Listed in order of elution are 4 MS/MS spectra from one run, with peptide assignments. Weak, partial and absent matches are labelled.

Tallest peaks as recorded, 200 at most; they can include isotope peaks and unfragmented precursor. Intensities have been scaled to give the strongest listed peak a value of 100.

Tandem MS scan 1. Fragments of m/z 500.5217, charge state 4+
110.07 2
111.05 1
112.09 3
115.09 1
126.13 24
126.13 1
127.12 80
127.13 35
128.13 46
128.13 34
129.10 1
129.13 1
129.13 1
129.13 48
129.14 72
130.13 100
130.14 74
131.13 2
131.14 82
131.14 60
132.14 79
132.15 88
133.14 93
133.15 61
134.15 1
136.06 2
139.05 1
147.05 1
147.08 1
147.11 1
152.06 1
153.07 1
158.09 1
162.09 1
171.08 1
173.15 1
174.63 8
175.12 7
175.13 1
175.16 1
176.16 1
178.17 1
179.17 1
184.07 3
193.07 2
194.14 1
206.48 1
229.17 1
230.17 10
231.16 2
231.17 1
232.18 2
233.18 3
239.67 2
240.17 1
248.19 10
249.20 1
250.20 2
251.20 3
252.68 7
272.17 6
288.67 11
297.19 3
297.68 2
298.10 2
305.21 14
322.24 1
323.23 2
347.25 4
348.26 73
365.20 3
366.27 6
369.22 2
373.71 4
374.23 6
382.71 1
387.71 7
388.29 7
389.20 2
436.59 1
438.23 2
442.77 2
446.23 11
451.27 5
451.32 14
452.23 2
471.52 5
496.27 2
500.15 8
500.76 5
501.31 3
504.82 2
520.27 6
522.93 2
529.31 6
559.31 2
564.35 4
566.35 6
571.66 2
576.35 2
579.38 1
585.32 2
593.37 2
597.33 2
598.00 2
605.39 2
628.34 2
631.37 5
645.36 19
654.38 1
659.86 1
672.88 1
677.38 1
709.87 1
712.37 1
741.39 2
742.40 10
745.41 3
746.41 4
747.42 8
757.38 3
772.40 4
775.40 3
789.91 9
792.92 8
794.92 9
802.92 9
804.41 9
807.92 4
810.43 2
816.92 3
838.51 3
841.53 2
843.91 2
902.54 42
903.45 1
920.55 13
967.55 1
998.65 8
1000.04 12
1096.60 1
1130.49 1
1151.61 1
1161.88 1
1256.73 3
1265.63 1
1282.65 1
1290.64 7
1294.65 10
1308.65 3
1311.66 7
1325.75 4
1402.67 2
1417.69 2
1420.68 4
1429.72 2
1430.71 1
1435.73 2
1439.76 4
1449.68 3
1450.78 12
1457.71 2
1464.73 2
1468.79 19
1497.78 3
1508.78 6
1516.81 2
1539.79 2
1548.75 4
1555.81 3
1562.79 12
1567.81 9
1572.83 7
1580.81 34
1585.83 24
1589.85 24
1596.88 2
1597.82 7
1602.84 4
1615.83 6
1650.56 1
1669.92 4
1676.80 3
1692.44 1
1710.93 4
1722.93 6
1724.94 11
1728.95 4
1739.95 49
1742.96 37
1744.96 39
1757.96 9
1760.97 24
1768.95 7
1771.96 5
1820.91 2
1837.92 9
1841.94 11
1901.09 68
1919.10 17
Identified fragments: 112.09 R-NH3 immonium, 126.13 reporter, 126.13 reporter, 127.12 reporter, 127.13 reporter, 128.13 reporter, 128.13 reporter, 129.13 reporter, 129.13 reporter, 129.13 reporter, 129.14 reporter, 130.13 reporter, 130.14 reporter, 131.13 reporter, 131.14 reporter, 131.14 reporter, 132.14 reporter, 132.15 reporter, 133.14 reporter, 133.15 reporter, 134.15 reporter, 231.16 b1++, 288.67 b2++, 305.21 cleaved tag, 387.71 b4-H3PO4++, 451.32 y1, 452.23 b5-H3PO4++, 559.31 b2-NH3, 564.35 y4++, 566.35 y2, 576.35 b2, 645.36 b3-H3PO4, 712.37 y6++, 903.45 b5-H3PO4, 998.65 y3, 1000.04 parent++, 1256.73 y5, 1325.75 y6-H3PO4, 1450.78 b7-H3PO4, 1548.75 b7
Candidates, best first: {"(+304.21)-RDS(+79.97)EEK(+304.21)DK(+304.21)": 0.90}
Formula: C63[13C]21H143N16[15N]6O30P
Share of listed intensity explained: 53%
Bond coverage: 7 of 7
Neutral mass: 1998.058 Da

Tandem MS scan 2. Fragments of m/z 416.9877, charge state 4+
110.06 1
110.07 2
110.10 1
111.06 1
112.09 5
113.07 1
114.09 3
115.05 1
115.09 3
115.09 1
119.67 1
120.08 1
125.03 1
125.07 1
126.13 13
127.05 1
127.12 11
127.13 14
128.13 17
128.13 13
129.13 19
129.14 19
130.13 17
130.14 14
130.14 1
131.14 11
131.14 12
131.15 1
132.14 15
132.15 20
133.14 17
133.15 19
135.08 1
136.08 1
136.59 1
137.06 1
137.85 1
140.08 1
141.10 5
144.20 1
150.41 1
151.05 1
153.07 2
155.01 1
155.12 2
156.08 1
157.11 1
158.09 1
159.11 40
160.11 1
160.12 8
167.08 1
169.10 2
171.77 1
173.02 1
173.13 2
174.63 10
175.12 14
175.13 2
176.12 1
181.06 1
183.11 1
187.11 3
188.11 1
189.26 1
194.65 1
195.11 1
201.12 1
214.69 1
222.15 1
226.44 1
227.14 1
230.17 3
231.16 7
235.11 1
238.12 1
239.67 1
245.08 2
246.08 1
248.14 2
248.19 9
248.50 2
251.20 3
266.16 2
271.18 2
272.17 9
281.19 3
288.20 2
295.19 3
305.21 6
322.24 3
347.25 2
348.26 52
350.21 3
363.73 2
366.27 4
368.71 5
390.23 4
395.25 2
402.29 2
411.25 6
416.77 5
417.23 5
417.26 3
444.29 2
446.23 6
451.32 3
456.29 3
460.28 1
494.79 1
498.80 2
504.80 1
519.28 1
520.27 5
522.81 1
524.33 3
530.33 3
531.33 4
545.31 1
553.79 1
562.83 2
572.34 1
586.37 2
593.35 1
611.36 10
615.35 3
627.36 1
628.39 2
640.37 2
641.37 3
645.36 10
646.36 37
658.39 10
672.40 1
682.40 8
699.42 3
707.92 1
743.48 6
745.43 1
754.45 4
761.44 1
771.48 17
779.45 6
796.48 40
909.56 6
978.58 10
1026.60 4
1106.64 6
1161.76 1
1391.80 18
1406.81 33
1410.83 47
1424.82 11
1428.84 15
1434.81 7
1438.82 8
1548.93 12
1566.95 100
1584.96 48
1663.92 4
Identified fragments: 112.09 R-NH3 immonium, 126.13 reporter, 127.12 reporter, 127.13 reporter, 128.13 reporter, 128.13 reporter, 129.13 reporter, 129.14 reporter, 130.13 reporter, 130.14 reporter, 130.14 reporter, 131.14 reporter, 131.14 reporter, 131.15 reporter, 132.14 reporter, 132.15 reporter, 133.14 reporter, 133.15 reporter, 136.59 y2++, 157.11 y1-H2O, 158.09 y1-NH3, 175.12 y1, 176.12 y1 M+1, 231.16 b1++, 266.16 y7+++, 272.17 y2, 295.19 b2++, 305.21 cleaved tag, 350.21 y6++, 390.23 y7-NH3++, 411.25 y3-NH3, 519.28 b6++, 524.33 y4-NH3, 553.79 b7-H2O++, 572.34 b2-NH3, 611.36 y5-NH3, 628.39 y5, 658.39 b3-H3PO4, 682.40 y6-NH3, 699.42 y6, 771.48 b4-H3PO4, 779.45 y7-NH3, 796.48 y7, 909.56 y8, 978.58 y9-H3PO4, 1026.60 b7-H3PO4, 1106.64 y10-H3PO4
Candidates, best first: {"(+304.21)-RQS(+79.97)LPASIRPR": 0.99}
Formula: C62[13C]7H123N22[15N]2O21P
Share of listed intensity explained: 40%
Bond coverage: 8 of 10
Species: Rattus norvegicus
Neutral mass: 1663.922 Da

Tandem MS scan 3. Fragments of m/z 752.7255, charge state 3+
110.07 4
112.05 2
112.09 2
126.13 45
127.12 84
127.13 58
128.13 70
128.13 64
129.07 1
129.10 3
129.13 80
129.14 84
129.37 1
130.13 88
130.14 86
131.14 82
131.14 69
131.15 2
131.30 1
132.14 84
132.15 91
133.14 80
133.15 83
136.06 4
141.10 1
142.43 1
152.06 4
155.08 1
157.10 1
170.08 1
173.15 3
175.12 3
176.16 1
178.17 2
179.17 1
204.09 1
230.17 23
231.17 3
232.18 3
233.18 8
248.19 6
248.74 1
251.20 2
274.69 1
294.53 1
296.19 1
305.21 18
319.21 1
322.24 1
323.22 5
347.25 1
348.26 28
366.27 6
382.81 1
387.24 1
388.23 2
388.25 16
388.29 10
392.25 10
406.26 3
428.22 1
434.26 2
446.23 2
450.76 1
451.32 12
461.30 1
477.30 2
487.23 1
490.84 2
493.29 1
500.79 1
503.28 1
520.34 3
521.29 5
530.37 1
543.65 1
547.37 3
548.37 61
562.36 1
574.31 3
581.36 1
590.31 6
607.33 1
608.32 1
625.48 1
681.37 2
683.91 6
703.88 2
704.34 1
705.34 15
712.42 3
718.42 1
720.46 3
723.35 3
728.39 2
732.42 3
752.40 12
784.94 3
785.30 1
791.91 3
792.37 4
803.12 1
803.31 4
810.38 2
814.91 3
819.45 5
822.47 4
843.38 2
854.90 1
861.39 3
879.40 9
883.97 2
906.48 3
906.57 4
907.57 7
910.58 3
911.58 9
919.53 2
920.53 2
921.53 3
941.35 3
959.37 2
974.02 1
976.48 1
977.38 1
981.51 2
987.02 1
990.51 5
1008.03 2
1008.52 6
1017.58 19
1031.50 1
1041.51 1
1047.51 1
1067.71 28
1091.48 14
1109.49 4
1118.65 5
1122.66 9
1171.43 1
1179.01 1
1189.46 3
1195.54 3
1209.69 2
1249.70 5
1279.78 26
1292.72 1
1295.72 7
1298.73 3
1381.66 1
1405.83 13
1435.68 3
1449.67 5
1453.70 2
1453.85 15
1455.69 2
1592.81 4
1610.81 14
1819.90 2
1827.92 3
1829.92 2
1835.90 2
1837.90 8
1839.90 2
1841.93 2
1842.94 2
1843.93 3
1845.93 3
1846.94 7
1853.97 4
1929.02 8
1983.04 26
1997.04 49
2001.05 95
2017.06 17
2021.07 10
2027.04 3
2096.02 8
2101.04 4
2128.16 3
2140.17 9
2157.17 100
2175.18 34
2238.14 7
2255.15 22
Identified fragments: 126.13 reporter, 127.12 reporter, 127.13 reporter, 128.13 reporter, 128.13 reporter, 129.13 reporter, 129.14 reporter, 130.13 reporter, 130.14 reporter, 131.14 reporter, 131.14 reporter, 131.15 reporter, 132.14 reporter, 132.15 reporter, 133.14 reporter, 133.15 reporter, 274.69 y2++, 305.21 cleaved tag, 392.25 b1, 451.32 y1, 490.84 y3++, 493.29 a2, 503.28 b2-H2O, 521.29 b2, 548.37 y2, 590.31 b3-H3PO4, 683.91 y7++, 705.34 b4-H3PO4, 718.42 y8-H2O++, 732.42 int PDSK(+304.21), 784.94 y9++, 785.30 b4-H2O, 792.37 b5-H3PO4, 803.31 b4, 819.45 y10-H3PO4++, 854.90 b10++, 879.40 b6-H3PO4, 883.97 y11-H3PO4++, 959.37 b6-H2O, 977.38 b6, 1067.71 y4, 1091.48 b8-H3PO4, 1189.46 b8, 1279.78 y6, 1453.85 y8, 1610.81 b10-H3PO4
Candidates, best first: {"(+304.21)-SES(+79.97)DSSPDSK(+304.21)PK(+304.21)": 0.98}
Formula: C74[13C]21H158N17[15N]6O36P
Share of listed intensity explained: 64%
Bond coverage: 10 of 11
Species: Rattus norvegicus
Neutral mass: 2255.155 Da

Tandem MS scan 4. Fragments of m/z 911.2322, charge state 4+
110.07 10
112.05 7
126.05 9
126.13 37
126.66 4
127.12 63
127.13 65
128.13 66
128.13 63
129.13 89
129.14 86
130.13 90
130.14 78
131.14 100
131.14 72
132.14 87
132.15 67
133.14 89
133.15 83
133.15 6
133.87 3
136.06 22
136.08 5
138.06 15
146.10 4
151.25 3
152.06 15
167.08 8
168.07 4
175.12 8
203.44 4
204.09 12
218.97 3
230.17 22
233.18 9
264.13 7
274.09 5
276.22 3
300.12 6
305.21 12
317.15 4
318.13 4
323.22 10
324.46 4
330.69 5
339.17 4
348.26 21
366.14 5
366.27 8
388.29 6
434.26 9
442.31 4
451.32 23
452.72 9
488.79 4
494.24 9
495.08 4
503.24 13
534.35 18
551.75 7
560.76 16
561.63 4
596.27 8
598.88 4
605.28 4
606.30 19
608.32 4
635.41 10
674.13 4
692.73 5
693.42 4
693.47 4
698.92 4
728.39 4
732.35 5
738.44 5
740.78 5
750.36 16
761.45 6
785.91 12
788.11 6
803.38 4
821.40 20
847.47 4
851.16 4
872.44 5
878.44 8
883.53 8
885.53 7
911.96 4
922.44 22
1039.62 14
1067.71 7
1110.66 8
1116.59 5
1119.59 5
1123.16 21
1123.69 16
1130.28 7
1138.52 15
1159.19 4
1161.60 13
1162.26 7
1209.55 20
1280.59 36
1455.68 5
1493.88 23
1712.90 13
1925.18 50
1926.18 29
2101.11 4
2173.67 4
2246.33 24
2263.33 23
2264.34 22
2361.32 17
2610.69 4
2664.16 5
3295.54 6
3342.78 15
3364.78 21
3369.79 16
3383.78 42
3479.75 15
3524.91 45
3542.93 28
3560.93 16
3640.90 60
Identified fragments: 126.13 reporter, 127.12 reporter, 127.13 reporter, 128.13 reporter, 128.13 reporter, 129.13 reporter, 129.14 reporter, 130.13 reporter, 130.14 reporter, 131.14 reporter, 131.14 reporter, 132.14 reporter, 132.15 reporter, 133.14 reporter, 133.15 reporter, 133.15 reporter, 305.21 cleaved tag, 451.32 y1, 635.41 y3, 698.92 y7++, 728.39 b9++, 738.44 y8-H2O++, 785.91 b10++, 1493.88 y8, 1712.90 b12
Candidates, best first: {"(+304.21)-K(+304.21)EGDGSATTDAAPATS(+79.97)PK(+304.21)AEEPSK(+304.21)": 0.80, "(+304.21)-K(+304.21)EGDGSATTDAAPAT(+79.97)SPK(+304.21)AEEPSK(+304.21)": 0.10}
These differ only in where the modification sits.
Species: Rattus norvegicus
Neutral mass: 3640.900 Da

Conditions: The sample was prepared from Rattus norvegicus. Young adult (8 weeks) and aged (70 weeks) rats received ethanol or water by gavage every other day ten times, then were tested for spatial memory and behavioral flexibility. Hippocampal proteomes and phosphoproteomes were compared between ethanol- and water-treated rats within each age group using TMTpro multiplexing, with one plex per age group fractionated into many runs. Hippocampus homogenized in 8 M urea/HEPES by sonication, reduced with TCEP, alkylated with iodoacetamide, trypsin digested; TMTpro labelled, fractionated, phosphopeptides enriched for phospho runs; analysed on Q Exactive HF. Experimental condition: material: hippocampus; time: aged (70 weeks old at start); extract: phosphopeptide enrichment; tmt mix: ethanol gavage and water gavage rats; fraction: 5. For digestion, trypsin was used. Instrument | Q Exactive HF.